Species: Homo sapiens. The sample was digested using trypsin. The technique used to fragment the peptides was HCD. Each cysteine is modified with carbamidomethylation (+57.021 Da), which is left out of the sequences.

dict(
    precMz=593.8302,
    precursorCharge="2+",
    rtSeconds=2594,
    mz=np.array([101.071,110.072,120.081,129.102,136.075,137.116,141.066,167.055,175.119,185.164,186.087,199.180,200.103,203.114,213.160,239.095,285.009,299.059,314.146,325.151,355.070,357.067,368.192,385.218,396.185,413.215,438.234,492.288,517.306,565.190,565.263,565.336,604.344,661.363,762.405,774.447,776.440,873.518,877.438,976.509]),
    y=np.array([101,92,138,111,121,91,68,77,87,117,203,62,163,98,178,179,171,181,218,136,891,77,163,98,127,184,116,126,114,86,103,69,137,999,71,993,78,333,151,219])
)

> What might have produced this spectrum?
GGAQVLGSGATLR
Assignment confidence: 99%

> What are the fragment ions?
- y(7), 661.363
- y(8), 774.447
- y(9), 873.518
- b(4), 314.146
- b(3), 186.087
- b(5), 413.215
- int(VL), 213.160
- int(AQ), 200.103
- y(6), 604.344
- b(5)-17, 396.185
- y(10)-18^2+, 492.288
- int(VL-28), 185.164
- y(5), 517.306
- immonium Q, 101.071
- a(5), 385.218
- y(1), 175.119